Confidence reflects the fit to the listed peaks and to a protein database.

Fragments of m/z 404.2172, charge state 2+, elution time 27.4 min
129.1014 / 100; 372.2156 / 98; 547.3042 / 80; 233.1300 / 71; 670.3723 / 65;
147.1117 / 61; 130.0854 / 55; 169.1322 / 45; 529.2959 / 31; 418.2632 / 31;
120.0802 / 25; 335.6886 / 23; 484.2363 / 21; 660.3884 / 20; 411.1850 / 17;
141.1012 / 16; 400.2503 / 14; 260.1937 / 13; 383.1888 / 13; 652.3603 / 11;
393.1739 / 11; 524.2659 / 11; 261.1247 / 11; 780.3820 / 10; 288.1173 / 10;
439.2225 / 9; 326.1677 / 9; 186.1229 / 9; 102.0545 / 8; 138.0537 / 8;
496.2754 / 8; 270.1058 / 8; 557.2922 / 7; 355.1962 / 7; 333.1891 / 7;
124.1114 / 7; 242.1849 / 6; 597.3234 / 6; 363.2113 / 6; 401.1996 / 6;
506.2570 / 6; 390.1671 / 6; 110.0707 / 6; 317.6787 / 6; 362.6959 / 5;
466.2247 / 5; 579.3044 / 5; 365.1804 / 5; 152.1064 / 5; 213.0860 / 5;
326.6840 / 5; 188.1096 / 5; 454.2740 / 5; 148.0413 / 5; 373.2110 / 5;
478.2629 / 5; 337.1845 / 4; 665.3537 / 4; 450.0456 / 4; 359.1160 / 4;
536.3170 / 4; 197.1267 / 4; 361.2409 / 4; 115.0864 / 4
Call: M[+15.9949]IEGTIK
Match probability: 0.99
Modifications: oxidation on M1; Molecular formula: C34H62N8O12S; Calculated monoisotopic mass: 806.4208 Da; Explained intensity: 63%; Bond coverage: 6 of 6; Measured neutral mass: 806.420 Da; Order taken from the database: none
Peaks accounted for: 129.10 = y1-H2O; 372.22 = parent-CH4SO 2+; 547.30 = y5; 233.13 = a2; 147.11 = y1; 130.09 = y1-NH3; 529.30 = y5-H2O; 418.26 = y4; 484.24 = b5-CH4SO; 660.39 = y6; 400.25 = y4-H2O; 260.19 = y2; 383.19 = b4-CH4SO; 261.12 = b2; 288.12 = internal-EGT; 326.17 = b3-CH4SO; 102.05 = Imm-E; 270.11 = internal-EGT-H2O; 242.18 = y2-H2O; 597.32 = b6-CH4SO; 401.20 = internal-IEGT; 390.17 = b3; 197.13 = b2-CH4SO; 361.24 = y3

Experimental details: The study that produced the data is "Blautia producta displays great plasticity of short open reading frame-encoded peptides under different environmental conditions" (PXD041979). The origin of the sample is Blautia producta ATCC 27340 = DSM 2950. Recorded for this sample: strain: DSM 2950; genome: CP039126; material: cells; time: exponential phase; medium: YCFA; extract: low-molecular-weight fraction, basic depletion (ACN/TEAB). Proteins were cut into peptides with trypsin. The experiment used HCD for fragmentation.